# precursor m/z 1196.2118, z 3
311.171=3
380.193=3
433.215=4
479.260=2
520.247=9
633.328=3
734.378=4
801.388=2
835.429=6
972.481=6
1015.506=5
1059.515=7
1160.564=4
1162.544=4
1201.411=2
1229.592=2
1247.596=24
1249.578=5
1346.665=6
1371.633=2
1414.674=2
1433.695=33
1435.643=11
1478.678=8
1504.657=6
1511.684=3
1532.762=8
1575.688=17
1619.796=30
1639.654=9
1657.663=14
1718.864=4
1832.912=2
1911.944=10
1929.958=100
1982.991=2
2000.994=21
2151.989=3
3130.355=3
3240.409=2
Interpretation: TLLEGEESRM(ox)SGEC(triox)APNVSVSVSTSHTTISGGGSR
Confidence: 0.90
Other contenders: nothing close
Mods: oxidation on M10 and trioxidation on C14
Explained intensity: 88%
Bond coverage: 22 of 34
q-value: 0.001
Protein: Keratin, type II cytoskeletal 1 (KRT1, P04264)
Residues: 484-518
Taxon: Homo sapiens
Order taken from the database: T1-E4, G5-R9, G12-E13, G31-R35
Interpreted peaks:
311.171	int PNV
433.215	y5
520.247	y6
633.328	y7
734.378	y8
835.429	y9
972.481	y10
1015.506	b9
1059.515	y11
1160.564	y12
1162.544	b10
1229.592	y13-H2O
1247.596	y13
1249.578	b11
1346.665	y14
1371.633	b13-CH4SO
1433.695	y15
1435.643	b13
1532.762	y16
1619.796	y17
1639.654	b15-H2O
1657.663	b15
1718.864	y18
1832.912	y19
1911.944	y20-H2O
1929.958	y20
1982.991	y21-H2O
2000.994	y21
2151.989	y22
3130.355	y31

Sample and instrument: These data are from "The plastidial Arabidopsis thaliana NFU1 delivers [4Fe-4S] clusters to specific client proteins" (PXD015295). organism=Arabidopsis thaliana. Conditions of this sample: material: seedlings; time: 14 days; extract: anti-GFP co-immunoprecipitate. Proteolytic enzyme: trypsin. The spectra were recorded on Q Exactive. Peaks come from MaxQuant's processed lists, in which most multiply charged fragments are given as 1+.